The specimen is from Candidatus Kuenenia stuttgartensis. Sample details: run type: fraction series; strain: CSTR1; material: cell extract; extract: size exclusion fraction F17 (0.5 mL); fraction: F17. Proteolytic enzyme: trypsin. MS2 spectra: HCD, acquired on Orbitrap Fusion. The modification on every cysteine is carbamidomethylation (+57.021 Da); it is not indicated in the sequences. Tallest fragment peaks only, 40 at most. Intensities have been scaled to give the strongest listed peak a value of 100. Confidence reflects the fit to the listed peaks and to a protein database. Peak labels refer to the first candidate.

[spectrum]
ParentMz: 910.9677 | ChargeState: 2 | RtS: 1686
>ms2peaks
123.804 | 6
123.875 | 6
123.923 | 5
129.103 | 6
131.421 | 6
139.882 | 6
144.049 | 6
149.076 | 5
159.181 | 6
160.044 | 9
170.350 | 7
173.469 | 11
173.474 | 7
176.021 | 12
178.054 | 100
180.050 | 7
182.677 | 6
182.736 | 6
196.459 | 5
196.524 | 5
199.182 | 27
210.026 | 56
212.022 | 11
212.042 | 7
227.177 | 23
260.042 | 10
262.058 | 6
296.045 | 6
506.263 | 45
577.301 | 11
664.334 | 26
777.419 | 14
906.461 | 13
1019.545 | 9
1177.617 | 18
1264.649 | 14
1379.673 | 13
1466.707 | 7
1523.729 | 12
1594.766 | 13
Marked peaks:
ion	m/z
y4	506.263
a2	199.182
y6	664.334
b2	227.177
y11	1177.617
y7	777.419
y12	1264.649
y16	1594.766
y8	906.461
y13	1379.673
y15	1523.729
y5	577.301
y9	1019.545
y14	1466.707
y1-H2O	129.103
Putative peptide: ILAGSN(deam)SGTLEISAPFDK - very strong, 99%
Chemical formula: C80H129N19O29 | Monoisotopic mass: 1819.9204 Da | Precursor error: +0.3 ppm | Explained intensity: 44% | Bond coverage: 12 of 17 | Taxon: Kuenenia stuttgartiensis | Order not fixed by the main ion series: G8-T9, P15-K18